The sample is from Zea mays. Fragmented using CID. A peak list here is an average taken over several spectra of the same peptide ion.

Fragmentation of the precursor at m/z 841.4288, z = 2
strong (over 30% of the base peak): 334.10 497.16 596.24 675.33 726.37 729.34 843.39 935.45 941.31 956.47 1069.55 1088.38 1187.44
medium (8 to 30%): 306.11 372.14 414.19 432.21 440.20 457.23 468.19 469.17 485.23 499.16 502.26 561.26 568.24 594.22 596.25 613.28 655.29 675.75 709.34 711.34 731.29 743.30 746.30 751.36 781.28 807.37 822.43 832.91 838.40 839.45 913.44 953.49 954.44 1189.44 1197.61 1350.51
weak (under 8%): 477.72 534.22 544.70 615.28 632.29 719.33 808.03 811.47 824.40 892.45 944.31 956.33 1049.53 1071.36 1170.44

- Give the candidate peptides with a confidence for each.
  ADANLQLLNPAEQER
Confidence in the match: 99%

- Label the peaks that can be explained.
  372.14 b4+ | 414.19 internal DANL | 432.21 y3+ | 457.23 a5+ | 485.23 b5+ | 561.26 y4+ | 613.28 b6+ | 632.29 y5+ | 709.34 b7-NH3+ | 711.34 y6-H2O+ | 726.37 b7+ | 729.34 y6+ | 822.43 b8-NH3+ | 832.91 precursor-NH3++ | 839.45 b8+ | 843.39 y7+ | 953.49 b9+ | 956.47 y8+ | 1069.55 y9+ | 1197.61 y10+

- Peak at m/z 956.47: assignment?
  That's y8+ at m/z 956.47, in other words the last 8 residues (LNPAEQER), charge 1+.

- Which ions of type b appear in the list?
  b4, b5, b6, b7, b8 and b9.

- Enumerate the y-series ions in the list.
  y3, y4, y5, y6, y7, y8, y9 and y10.